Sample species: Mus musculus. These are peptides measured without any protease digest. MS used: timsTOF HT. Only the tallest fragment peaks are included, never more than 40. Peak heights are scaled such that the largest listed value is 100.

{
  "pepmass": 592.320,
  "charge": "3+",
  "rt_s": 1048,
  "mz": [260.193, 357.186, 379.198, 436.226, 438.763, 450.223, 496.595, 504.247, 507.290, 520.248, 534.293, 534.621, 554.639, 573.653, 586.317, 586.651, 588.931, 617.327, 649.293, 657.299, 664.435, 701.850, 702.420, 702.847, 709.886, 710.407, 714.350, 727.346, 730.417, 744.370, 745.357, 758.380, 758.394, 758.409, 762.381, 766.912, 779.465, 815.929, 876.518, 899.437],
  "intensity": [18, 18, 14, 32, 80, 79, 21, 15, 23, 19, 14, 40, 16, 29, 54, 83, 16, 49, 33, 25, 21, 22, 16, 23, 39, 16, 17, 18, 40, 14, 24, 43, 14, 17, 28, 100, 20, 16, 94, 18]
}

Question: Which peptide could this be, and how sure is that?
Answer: GGKNYELHPDKYILK
Posterior probability: 99%
Other candidates: none close

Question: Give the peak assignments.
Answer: y12++ (766.912) | y7 (876.518) | p-NH3+++ (586.651) | y7++ (438.763) | b8++ (450.223) | p-H2O+++ (586.317) | internal PDKYI (617.327) | b13++ (758.380) | internal PDKYIL (730.417) | y11++ (709.886) | b6 (649.293) | b7 (762.381) | b7-NH3 (745.357) | y8++ (507.290) | b12++ (701.850) | y5 (664.435) | y6 (779.465) | b5 (520.248) | y2 (260.193) | b4 (357.186) | b8 (899.437) | internal PDKY (504.247) | b7-H2O (744.370) | y12-NH3++ (758.394)